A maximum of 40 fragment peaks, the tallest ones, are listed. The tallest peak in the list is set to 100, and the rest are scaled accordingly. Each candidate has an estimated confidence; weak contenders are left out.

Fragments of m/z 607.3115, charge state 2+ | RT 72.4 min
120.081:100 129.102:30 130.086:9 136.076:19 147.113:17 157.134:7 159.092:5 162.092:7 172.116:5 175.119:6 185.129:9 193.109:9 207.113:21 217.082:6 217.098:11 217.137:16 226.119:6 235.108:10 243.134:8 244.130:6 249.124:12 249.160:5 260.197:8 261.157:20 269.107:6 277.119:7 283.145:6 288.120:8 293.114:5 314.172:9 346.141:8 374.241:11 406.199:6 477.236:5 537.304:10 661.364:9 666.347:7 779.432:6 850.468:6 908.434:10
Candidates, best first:
1) FSEALEYINK: 99%
PTMs: none
Formula: C56H84N12O18
Precursor mass error: +4.8 ppm
From protein: Tetratricopeptide repeat protein (HMPREF0397_1350, D5RDR5)
Measured neutral mass: 1212.608 Da
Identified fragments: [(120.081, "Imm-F"), (129.102, "y1-H2O"), (130.086, "y1-NH3"), (136.076, "Imm-Y"), (147.113, "y1"), (157.134, "internal-AL-CO"), (185.129, "internal-AL"), (207.113, "a2"), (217.082, "internal-SE"), (217.098, "b2-H2O"), (235.108, "b2"), (243.134, "internal-LE"), (244.130, "y2-NH3"), (261.157, "y2"), (288.120, "internal-SEA"), (293.114, "internal-EY"), (314.172, "internal-EAL"), (346.141, "b3-H2O"), (374.241, "y3"), (406.199, "internal-LEY"), (477.236, "internal-ALEY"), (537.304, "y4"), (666.347, "y5"), (779.432, "y6"), (850.468, "y7")]

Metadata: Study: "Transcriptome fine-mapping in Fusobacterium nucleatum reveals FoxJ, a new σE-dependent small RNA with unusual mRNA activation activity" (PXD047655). Source organism: Fusobacterium nucleatum subsp. nucleatum ATCC 23726. Experimental condition: strain: ATCC 23726; material: cells; genome: NZ_CP028109.1. Proteolysis was carried out with trypsin. Setup: Orbitrap Fusion, HCD.